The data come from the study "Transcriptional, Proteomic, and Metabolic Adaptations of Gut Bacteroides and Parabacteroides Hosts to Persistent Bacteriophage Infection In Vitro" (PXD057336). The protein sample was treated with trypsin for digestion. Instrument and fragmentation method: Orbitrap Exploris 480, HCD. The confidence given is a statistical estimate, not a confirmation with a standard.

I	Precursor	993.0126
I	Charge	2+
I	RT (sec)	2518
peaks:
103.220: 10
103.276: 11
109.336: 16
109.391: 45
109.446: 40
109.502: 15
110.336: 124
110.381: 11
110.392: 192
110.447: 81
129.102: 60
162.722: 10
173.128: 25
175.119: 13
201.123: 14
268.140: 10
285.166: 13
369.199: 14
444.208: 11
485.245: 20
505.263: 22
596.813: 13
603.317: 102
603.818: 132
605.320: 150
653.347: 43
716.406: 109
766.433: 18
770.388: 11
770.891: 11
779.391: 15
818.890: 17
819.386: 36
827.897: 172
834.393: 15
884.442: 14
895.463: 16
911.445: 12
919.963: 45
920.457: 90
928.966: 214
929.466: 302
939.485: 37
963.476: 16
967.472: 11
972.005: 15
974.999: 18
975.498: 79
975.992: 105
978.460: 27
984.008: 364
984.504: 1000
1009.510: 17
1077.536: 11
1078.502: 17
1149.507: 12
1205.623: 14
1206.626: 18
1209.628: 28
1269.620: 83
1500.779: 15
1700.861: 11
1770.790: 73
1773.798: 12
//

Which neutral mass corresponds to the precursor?
It comes to 1984.011 Da, via (m/z − 1.00728) × 2.

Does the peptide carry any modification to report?
No, there is none to report.

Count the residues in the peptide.
Length: 17 residues.

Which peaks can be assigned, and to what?
716.406 -> y6, 1500.779 -> y13, 1700.861 -> y15 +AE, 285.166 -> b2 +QR, 485.245 -> b4 +AE, 1269.620 -> b11, 770.388 -> b13²⁺ +RN, 827.897 -> b14²⁺ +D, 884.442 -> b15²⁺ +L, 919.963 -> b16²⁺ +A, 129.102 -> y1-H2O, 201.123 -> y2-NH3, 920.457 -> y16-NH3²⁺, 268.140 -> b2-NH3, 818.890 -> b14-H2O²⁺, 819.386 -> b14-NH3²⁺, 911.445 -> b16-NH3²⁺, 984.008 -> p-H2O²⁺, 984.504 -> p-NH3²⁺, 444.208 -> int(ENLS), 770.891 -> b13²⁺ iso1

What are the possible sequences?
1) QRAENLSQNIDRNDLAK [very high]

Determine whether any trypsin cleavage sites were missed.
The sequence shows 2: after R2 and R12.

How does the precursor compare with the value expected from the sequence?
Computed m/z 993.0116, giving +1.0 ppm error.